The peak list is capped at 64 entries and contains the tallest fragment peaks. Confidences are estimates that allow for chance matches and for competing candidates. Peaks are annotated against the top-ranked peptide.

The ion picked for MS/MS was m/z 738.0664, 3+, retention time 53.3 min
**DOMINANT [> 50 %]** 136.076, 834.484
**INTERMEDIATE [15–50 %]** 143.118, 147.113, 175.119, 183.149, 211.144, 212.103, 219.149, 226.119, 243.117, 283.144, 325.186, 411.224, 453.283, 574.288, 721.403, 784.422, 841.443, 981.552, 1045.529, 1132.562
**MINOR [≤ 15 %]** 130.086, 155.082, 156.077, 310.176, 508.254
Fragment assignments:
imm. Y 136.076
b8 834.484
b7 721.403
y7 841.443
b9 981.552
y1 147.113
y3 411.224
int(PQ) 226.119
y4 574.288
y9 1045.529
b4 453.283
y10 1132.562
int(PQV) 325.186
y6 784.422
int(PN) 212.103
int(PL) 211.144
int(PL-CO) 183.149
y1-NH3 130.086
y2 310.176
int(GP) 155.082
Sequence: KPQVPNGIFVSGFGPLYTYK, 99%
Formula: C107H158N24O27; Mass error: +2.1 ppm; Matched intensity: 77%; Cleavages seen: 12 of 19; Source protein: Complement component 4 binding protein alpha (C4BPA, A0A3Q2HVB6); Measured neutral mass: 2211.177 Da

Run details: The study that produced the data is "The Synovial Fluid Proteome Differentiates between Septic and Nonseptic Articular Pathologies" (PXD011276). Biological source: Equus caballus. Sample conditions: material: synovial fluid; health: healthy; collection: post mortem, abattoir; extract: ProteoMiner low-abundance protein enrichment, on-bead tryptic digest. Digestion: trypsin. Spectra from Q Exactive.